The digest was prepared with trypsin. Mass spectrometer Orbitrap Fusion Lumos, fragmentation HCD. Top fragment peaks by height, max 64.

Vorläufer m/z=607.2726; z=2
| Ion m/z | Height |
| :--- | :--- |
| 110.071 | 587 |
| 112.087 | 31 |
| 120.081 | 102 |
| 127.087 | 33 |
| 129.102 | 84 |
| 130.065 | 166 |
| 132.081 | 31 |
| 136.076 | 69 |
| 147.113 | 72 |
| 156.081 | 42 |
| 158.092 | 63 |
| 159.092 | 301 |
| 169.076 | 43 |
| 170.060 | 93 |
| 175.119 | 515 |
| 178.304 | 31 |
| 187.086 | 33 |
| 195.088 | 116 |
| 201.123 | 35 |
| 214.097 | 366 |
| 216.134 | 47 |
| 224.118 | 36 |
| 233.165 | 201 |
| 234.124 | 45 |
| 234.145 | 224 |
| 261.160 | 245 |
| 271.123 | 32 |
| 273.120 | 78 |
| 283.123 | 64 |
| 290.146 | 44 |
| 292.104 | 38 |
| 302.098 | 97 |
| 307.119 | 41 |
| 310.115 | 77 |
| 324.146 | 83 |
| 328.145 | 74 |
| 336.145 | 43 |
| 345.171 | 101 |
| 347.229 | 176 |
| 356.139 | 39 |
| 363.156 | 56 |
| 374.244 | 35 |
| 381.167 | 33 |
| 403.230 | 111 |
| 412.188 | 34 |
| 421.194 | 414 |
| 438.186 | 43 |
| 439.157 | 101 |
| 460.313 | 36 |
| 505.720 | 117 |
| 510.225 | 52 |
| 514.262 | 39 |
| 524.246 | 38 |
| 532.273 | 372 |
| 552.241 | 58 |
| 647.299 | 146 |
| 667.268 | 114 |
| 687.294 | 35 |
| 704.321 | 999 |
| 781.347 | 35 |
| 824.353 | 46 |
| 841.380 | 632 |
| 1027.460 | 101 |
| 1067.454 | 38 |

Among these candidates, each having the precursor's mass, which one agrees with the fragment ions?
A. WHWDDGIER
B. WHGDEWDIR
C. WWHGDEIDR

WWHGDEIDR, candidate C. Counting the matched b and y ions gives 5 for A, 5 for B and 10 for C.

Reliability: 0.99
Labelled peaks:
  110.071 imm. H
  112.087 imm. R-NH3
  158.092 y1-NH3
  159.092 imm. W
  175.119 y1
  195.088 int HG
  273.120 y2-NH3
  290.146 y2
  302.098 int GDE
  310.115 int HGD
  324.146 int WH
  345.171 a2
  381.167 int WHG
  403.230 y3
  412.188 y7-H2O(2+)
  421.194 y7(2+)
  439.157 int HGDE
  505.720 y8-NH3(2+)
  510.225 b3
  514.262 y4-H2O
  532.273 y4
  647.299 y5
  687.294 y6-NH3
  704.321 y6
  824.353 y7-NH3
  841.380 y7
  1027.460 y8